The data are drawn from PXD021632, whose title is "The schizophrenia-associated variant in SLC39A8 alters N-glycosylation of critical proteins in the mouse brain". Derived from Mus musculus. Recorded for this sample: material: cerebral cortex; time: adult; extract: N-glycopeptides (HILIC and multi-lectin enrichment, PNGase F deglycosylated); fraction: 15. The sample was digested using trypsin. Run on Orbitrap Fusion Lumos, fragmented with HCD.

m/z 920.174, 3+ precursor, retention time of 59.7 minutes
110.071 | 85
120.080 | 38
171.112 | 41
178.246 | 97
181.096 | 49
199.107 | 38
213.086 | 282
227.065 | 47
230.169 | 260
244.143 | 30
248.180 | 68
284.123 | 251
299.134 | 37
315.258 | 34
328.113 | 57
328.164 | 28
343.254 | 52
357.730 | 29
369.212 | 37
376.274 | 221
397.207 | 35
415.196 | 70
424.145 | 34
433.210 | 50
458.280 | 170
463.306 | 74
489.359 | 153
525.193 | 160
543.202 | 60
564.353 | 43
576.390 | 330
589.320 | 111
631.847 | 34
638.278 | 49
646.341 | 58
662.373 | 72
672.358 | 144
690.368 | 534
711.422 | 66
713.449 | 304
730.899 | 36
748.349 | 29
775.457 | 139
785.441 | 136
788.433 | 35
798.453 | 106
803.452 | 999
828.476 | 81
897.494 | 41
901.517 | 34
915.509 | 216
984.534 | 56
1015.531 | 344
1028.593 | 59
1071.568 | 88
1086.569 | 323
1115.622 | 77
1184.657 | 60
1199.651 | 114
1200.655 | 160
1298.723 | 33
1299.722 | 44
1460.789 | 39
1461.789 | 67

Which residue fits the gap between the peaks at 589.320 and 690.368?
Peak-to-peak difference 101.048; matches threonine (T), residue mass 101.048.

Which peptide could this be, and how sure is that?
[TMT6plex]-LN[Deamidated]MTLPDALVPTFSISN[Deamidated]HSLK[TMT6plex] (confidence 99%)

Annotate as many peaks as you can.
110.07 = H immonium | 120.08 = F immonium | 171.11 = int PT-CO | 181.10 = int PT-H2O | 199.11 = int PT | 213.09 = int PD | 230.17 = intact tag | 284.12 = int PDA | 315.26 = a_1 | 343.25 = b_1 | 376.27 = y_1 | 397.21 = int LPDA | 433.21 = int PTFS | 458.28 = b_2 | 489.36 = y_2 | 576.39 = y_3 | 589.32 = b_3 | 631.85 = y_9++ | 662.37 = a_4 | 672.36 = b_4-H2O | 690.37 = b_4 | 713.45 = y_4 | 730.90 = y_11++ | 775.46 = a_5 | 785.44 = b_5-H2O | 803.45 = b_5 | 828.48 = y_5 | 897.49 = y_6-H2O | 915.51 = y_6 | 1015.53 = b_7 | 1028.59 = y_7 | 1086.57 = b_8 | 1115.62 = y_8 | 1199.65 = b_9 | 1200.66 = b_9 iso1 | 1298.72 = b_10 | 1299.72 = b_10 iso1 | 1460.79 = y_11 | 1461.79 = y_11 iso1

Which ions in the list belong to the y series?
y1, y2, y3, y4, y5, y6, y7, y8, y9 and y11.

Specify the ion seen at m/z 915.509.
The ion at m/z 915.509 is y_6, corresponding to the last 6 residues (SNHSLK), charge 1+.

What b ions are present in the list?
b1, b2, b3, b4, b5, b7, b8, b9 and b10.